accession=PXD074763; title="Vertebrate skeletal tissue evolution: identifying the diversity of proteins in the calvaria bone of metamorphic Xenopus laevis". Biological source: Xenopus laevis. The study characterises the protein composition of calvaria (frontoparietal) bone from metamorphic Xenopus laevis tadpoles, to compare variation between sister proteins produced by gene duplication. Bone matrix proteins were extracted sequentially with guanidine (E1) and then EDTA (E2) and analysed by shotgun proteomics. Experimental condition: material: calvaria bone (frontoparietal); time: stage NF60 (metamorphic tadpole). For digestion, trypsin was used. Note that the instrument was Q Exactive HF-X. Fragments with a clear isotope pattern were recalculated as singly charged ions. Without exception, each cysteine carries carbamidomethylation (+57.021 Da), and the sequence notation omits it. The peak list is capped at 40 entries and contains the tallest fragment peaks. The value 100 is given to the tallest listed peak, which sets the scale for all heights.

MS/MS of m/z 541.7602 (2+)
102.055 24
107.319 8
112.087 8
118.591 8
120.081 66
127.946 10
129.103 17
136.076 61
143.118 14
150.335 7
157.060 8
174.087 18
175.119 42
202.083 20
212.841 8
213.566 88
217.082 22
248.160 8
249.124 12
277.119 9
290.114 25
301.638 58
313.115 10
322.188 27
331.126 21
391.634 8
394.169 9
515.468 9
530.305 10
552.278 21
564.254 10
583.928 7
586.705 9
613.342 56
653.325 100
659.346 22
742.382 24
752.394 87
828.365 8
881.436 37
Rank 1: NSEVTTEFR (prob. 99%)
Bond coverage: 6 of 8
Observed mass: 1081.506 Da
Cleavage: one end was not made by the enzyme
Residues the ladder does not order: N1-S2, T6-E7
What each peak is:
653.325	y5+
752.394	y6+
120.081	imm. F
175.119	y1+
881.436	y7+
322.188	y2+
102.055	imm. E
217.082	internal-SE
331.126	b3+
552.278	y4+
202.083	b2+
174.087	a2+
249.124	internal-EF-CO
313.115	b3-H2O+
277.119	internal-EF
112.087	imm. R-NH3